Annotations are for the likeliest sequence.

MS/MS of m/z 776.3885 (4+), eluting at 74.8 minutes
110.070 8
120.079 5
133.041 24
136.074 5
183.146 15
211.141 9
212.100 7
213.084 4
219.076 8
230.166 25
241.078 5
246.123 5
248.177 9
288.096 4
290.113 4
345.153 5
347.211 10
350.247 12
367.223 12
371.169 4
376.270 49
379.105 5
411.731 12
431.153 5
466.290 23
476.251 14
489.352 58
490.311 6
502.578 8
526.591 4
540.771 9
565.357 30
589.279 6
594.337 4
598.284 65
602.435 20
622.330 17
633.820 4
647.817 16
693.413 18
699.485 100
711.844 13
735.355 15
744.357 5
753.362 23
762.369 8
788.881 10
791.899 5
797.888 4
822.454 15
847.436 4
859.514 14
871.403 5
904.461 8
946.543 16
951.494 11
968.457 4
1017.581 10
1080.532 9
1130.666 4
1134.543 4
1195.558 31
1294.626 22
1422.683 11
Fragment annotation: 376.27 -> y1 +K[TMT6plex], 489.35 -> y2 +L, 602.44 -> y3 +L, 699.49 -> y4 +P, 350.25 -> y4++, 859.51 -> y5 +C[Carbamidomethyl], 946.54 -> y6 +S, 1017.58 -> y7 +A, 1130.67 -> y8 +L, 367.22 -> b1 +[TMT6plex]-H, 466.29 -> b2 +V, 565.36 -> b3 +V, 693.41 -> b4 +Q, 347.21 -> b4++, 822.45 -> b5 +E, 411.73 -> b5++, 951.49 -> b6 +E, 476.25 -> b6++, 1080.53 -> b7 +E, 540.77 -> b7++, 1195.56 -> b8 +D, 598.28 -> b8++, 1294.63 -> b9 +V, 647.82 -> b9++, 1422.68 -> b10 +Q, 711.84 -> b10++, 762.37 -> b11++ +T, 797.89 -> b12++ +A, 871.40 -> b13++ +M[Oxidation], 589.28 -> b8-H2O++, 753.36 -> b11-H2O++, 788.88 -> b12-H2O++, 183.15 -> internal PL-CO, 211.14 -> internal PL, 219.08 -> internal AM[Oxidation], 290.11 -> internal AM[Oxidation]A, 345.15 -> internal AC[Carbamidomethyl]L, 371.17 -> internal C[Carbamidomethyl]PL, 379.11 -> internal M[Oxidation]AC[Carbamidomethyl], 110.07 -> immonium H, 133.04 -> immonium C(cam), 230.17 -> intact tag
Call: [TMT6plex]-HVVQEEEDVQTAM[Oxidation]AC[Carbamidomethyl]LASC[Carbamidomethyl]PLLK[TMT6plex]
Probability correct: 99%
Formula: C126[13C]8H222N32[15N]2O43S3
Theoretical neutral mass: 3101.5601 Da
Cleavages seen: 21 of 22
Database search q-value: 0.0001
Protein match: Vacuolar protein sorting-associated protein 18 homolog (Vps18, Q8R307)
Position in protein: 762-784
Stretches of unproven order: A14-C15

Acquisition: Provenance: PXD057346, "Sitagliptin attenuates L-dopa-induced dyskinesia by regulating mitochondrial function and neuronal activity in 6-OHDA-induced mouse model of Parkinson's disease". Organism: Mus musculus. Conditions of this sample: run type: fraction series; material: striatum; mixed conditions: vehicle + L-dopa and sitagliptin + L-dopa; fraction: fraction 01. Protein digestion was performed with trypsin. The measurements used Orbitrap Exploris 240 as the mass spectrometer and HCD for fragmentation.